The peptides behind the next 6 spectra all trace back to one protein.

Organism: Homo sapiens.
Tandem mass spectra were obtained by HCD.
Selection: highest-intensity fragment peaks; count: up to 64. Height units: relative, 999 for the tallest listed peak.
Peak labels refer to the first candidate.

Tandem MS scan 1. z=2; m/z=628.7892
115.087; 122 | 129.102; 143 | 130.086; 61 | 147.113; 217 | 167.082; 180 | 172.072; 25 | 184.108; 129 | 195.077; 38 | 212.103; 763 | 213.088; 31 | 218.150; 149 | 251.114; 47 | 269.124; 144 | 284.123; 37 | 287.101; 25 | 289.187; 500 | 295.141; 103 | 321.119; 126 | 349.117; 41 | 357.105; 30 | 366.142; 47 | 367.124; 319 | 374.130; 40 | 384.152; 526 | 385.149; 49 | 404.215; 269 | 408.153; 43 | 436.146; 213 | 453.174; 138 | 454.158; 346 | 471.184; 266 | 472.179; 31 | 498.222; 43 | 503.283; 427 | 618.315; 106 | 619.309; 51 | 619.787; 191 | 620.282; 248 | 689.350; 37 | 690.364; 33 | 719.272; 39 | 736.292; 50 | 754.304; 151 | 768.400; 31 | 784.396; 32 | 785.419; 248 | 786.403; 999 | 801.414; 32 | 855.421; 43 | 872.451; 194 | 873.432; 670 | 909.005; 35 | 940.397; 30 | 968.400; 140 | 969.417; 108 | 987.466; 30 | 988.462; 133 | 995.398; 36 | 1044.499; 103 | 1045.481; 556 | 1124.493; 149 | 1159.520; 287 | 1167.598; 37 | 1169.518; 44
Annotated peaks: 147.113 (y1 +K), 218.150 (y2 +A), 289.187 (y3 +A), 404.215 (y4 +D), 503.283 (y5 +V), 618.315 (y6 +N(deam)), 689.350 (y7 +A), 786.403 (y8 +P), 873.432 (y9 +S), 988.462 (y10 +D), 1045.481 (y11 +G), 1159.520 (y12 +N), 212.103 (b2 +PN), 269.124 (b3 +G), 384.152 (b4 +D), 471.184 (b5 +S), 754.304 (b8 +PAN(deam)), 968.400 (b10 +VD), 129.102 (y1-H2O), 130.086 (y1-NH3), 855.421 (y9-H2O), 195.077 (b2-NH3), 251.114 (b3-H2O), 366.142 (b4-H2O), 367.124 (b4-NH3), 453.174 (b5-H2O), 454.158 (b5-NH3), 736.292 (b8-H2O), 184.108 (a2), 940.397 (a10), 619.787 (precursor-H2O²⁺), 620.282 (precursor-NH3²⁺), 172.072 (int(NG)), 284.123 (int(PAN(deam))), 287.101 (int(NGD)), 374.130 (int(NGDS)), 498.222 (int(PAN(deam)VD))
Interpretation: PNGDSPAN(deam)VDAAK [99%]

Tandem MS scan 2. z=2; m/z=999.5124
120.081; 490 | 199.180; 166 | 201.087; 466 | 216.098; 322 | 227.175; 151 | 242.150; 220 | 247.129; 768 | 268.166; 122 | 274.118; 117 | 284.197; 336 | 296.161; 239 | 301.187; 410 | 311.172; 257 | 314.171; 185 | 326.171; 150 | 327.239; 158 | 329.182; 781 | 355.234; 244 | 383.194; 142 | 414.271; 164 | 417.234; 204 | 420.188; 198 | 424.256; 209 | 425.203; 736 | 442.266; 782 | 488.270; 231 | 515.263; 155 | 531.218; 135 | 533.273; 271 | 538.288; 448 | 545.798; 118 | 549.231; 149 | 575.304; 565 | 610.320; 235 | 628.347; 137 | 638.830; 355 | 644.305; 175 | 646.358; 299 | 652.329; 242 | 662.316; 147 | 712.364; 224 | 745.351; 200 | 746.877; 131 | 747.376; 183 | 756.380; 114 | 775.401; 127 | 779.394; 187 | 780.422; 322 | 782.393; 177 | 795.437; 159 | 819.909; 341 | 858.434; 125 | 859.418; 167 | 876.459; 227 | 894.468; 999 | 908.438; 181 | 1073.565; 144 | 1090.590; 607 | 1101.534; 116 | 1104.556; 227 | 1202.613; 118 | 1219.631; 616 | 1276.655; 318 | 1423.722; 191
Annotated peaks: 247.129 (y2 +ID), 417.234 (y4 +GL), 488.270 (y5 +A), 575.304 (y6 +S), 779.394 (y8 +GF), 908.438 (y9 +E), 1104.556 (y11 +PV), 296.161 (b3 +(pyro)-QLA), 425.203 (b4 +E), 538.288 (b5 +L), 652.329 (b6 +N), 780.422 (b7 +K), 894.468 (b8 +N), 1090.590 (b10 +PV), 545.798 (b10²⁺), 1219.631 (b11 +E), 610.320 (b11²⁺), 1276.655 (b12 +G), 638.830 (b12²⁺), 1423.722 (b13 +F), 712.364 (b13²⁺), 819.909 (b16²⁺ +SAG), 876.459 (b17²⁺ +L), 1073.565 (b10-NH3), 1202.613 (b11-NH3), 746.877 (b14-H2O²⁺), 782.393 (b15-H2O²⁺), 268.166 (a3), 199.180 (int(LI-CO)), 201.087 (int(AE)), 216.098 (int(SAG)), 227.175 (int(LI)), 242.150 (int(AGL)), 284.197 (int(GLI)), 311.172 (int(NPV)), 314.171 (int(LAE)), 326.171 (int(PVE)), 329.182 (int(SAGL)), 355.234 (int(AGLI)), 383.194 (int(PVEG)), 120.081 (imm F), 747.376 (b14-H2O²⁺+i)
Interpretation: (pyro)-QLAELNKNPVEGFSAGLID [99%]

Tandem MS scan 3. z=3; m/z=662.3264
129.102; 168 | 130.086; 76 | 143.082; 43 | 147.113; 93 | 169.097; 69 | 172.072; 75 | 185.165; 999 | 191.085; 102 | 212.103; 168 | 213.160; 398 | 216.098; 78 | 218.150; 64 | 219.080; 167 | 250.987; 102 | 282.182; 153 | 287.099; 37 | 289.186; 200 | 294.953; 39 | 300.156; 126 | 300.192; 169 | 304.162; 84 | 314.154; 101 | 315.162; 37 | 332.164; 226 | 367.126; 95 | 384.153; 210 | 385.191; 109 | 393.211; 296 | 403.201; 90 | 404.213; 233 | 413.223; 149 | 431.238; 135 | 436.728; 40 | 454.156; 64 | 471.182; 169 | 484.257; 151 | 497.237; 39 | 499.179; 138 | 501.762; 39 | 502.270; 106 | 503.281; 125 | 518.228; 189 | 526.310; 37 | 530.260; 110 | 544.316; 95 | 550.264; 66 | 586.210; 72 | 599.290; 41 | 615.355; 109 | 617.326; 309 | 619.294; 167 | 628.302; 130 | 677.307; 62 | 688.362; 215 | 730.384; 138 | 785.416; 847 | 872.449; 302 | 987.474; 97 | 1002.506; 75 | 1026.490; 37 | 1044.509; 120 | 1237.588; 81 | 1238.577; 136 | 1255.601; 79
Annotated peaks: 147.113 (y1 +K), 218.150 (y2 +A), 289.186 (y3 +A), 404.213 (y4 +D), 503.281 (y5 +V), 617.326 (y6 +N), 688.362 (y7 +A), 785.416 (y8 +P), 393.211 (y8²⁺), 872.449 (y9 +S), 436.728 (y9²⁺), 987.474 (y10 +D), 1255.601 (y13 +PNG), 628.302 (y13²⁺), 213.160 (b2 +VI), 300.192 (b3 +S), 544.316 (b5 +ML), 615.355 (b6 +A), 730.384 (b7 +D), 129.102 (y1-H2O), 130.086 (y1-NH3), 1026.490 (y11-H2O), 1237.588 (y13-H2O), 1238.577 (y13-NH3), 619.294 (y13-H2O²⁺), 677.307 (y14-NH3²⁺), 282.182 (b3-H2O), 413.223 (b4-H2O), 526.310 (b5-H2O), 185.165 (a2), 143.082 (int(AA)), 169.097 (int(PA)), 172.072 (int(NG)), 191.085 (int(SM-CO)), 212.103 (int(PN)), 219.080 (int(SM)), 287.099 (int(NGD)), 300.156 (int(LAD)), 314.154 (int(ISM-H2O)), 332.164 (int(ISM)), 384.153 (int(DPNG)), 403.201 (int(SMLA)), 471.182 (int(PNGDS)), 497.237 (int(PANVD))
Interpretation: VISMLADPNGDSPANVDAAK [99%]

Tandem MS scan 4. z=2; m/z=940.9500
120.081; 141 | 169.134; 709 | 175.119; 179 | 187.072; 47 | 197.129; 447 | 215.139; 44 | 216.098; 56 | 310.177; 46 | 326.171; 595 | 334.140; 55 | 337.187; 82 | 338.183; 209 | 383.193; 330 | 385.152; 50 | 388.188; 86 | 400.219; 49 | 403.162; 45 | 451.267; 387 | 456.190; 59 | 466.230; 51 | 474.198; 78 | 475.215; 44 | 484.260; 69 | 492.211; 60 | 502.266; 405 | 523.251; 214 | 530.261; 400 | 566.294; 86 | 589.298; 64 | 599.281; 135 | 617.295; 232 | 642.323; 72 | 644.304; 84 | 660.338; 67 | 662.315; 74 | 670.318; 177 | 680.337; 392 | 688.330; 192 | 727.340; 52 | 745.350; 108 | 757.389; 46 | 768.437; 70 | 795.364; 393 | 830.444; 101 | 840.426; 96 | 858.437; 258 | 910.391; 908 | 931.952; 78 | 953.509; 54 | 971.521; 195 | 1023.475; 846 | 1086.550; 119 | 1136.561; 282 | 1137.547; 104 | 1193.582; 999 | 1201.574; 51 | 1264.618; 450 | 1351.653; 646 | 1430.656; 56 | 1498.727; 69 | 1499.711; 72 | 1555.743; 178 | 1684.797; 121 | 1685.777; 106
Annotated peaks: 175.119 (y1 +R), 338.183 (y2 +Y), 451.267 (y3 +L), 566.294 (y4 +D), 680.337 (y5 +N), 795.364 (y6 +D), 910.391 (y7 +D), 1023.475 (y8 +I), 1136.561 (y9 +L), 1193.582 (y10 +G), 1264.618 (y11 +A), 1351.653 (y12 +S), 1498.727 (y13 +F), 1555.743 (y14 +G), 1684.797 (y15 +E), 197.129 (b2 +PV), 326.171 (b3 +E), 383.193 (b4 +G), 530.261 (b5 +F), 617.295 (b6 +S), 688.330 (b7 +A), 745.350 (b8 +G), 858.437 (b9 +L), 971.521 (b10 +I), 1086.550 (b11 +D), 1201.574 (b12 +D), 1430.656 (b14 +ND), 599.281 (b6-H2O), 670.318 (b7-H2O), 727.340 (b8-H2O), 840.426 (b9-H2O), 953.509 (b10-H2O), 169.134 (a2), 502.266 (a5), 589.298 (a6), 660.338 (a7), 830.444 (a9), 931.952 (precursor-H2O²⁺), 187.072 (int(EG)), 216.098 (int(SAG)), 334.140 (int(EGF)), 120.081 (imm F)
Interpretation: PVEGFSAGLIDDNDLYR [99%]

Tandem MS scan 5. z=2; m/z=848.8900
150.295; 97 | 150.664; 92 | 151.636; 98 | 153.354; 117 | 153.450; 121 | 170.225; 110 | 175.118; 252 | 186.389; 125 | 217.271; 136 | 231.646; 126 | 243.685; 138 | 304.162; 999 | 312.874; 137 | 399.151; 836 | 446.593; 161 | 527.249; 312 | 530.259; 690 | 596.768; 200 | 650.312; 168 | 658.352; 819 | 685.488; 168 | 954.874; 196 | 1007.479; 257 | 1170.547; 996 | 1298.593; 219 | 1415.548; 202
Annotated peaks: 175.118 (y1 +R), 304.162 (y2 +E), 530.259 (y4 +PE), 658.352 (y5 +K), 1007.479 (y8 +GYE), 1170.547 (y9 +Y), 399.151 (b4), 527.249 (b5 +K)
Interpretation: PGEDKYGYEKPEER [99%]

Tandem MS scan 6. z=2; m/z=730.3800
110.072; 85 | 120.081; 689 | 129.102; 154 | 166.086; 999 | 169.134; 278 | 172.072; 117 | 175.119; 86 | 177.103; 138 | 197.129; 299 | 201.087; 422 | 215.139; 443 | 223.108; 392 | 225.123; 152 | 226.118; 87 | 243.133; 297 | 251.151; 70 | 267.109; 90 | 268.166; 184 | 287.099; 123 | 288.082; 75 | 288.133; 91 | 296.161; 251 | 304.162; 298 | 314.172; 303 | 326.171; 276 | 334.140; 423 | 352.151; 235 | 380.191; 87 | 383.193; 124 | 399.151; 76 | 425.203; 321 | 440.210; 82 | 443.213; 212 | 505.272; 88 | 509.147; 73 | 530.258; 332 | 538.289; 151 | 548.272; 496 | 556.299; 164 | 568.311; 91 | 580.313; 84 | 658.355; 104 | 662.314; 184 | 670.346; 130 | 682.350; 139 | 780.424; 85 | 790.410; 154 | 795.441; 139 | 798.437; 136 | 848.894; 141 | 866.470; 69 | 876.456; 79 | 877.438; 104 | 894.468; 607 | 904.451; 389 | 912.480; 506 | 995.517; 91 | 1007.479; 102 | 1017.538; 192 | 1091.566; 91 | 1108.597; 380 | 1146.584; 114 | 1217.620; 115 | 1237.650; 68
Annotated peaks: 166.086 (y1 +F), 223.108 (y2 +G), 352.151 (y3 +E), 548.272 (y5 +PV), 662.314 (y6 +N), 790.410 (y7 +K), 904.451 (y8 +N), 1017.538 (y9 +L), 1146.584 (y10 +E), 1217.620 (y11 +A), 243.133 (b2 +Q(deam)L), 314.172 (b3 +A), 443.213 (b4 +E), 556.299 (b5 +L), 670.346 (b6 +N), 798.437 (b7 +K), 912.480 (b8 +N), 505.272 (b9²⁺ +P), 1108.597 (b10 +V), 1237.650 (b11 +E), 334.140 (y3-H2O), 530.258 (y5-H2O), 225.123 (b2-H2O), 296.161 (b3-H2O), 425.203 (b4-H2O), 538.289 (b5-H2O), 780.424 (b7-H2O), 894.468 (b8-H2O), 1091.566 (b10-NH3), 215.139 (a2), 169.134 (int(PV-CO)), 197.129 (int(PV)), 201.087 (int(AE)), 326.171 (int(PVE)), 383.193 (int(PVEG)), 120.081 (imm F)
Interpretation: Q(deam)LAELNKNPVEGF [90%]

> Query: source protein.
Ubiquitin-conjugating enzyme E2 G1 (UBE2G1, P62253).

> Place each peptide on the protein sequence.
QLAELNKNPVEGF (13-25), QLAELNKNPVEGFSAGLID (13-31), PVEGFSAGLIDDNDLYR (21-37), PGEDKYGYEKPEER (97-110), VISMLADPNGDSPANVDAAK (124-143), PNGDSPANVDAAK (131-143).

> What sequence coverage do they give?
59 of the 170 residues, or 35%.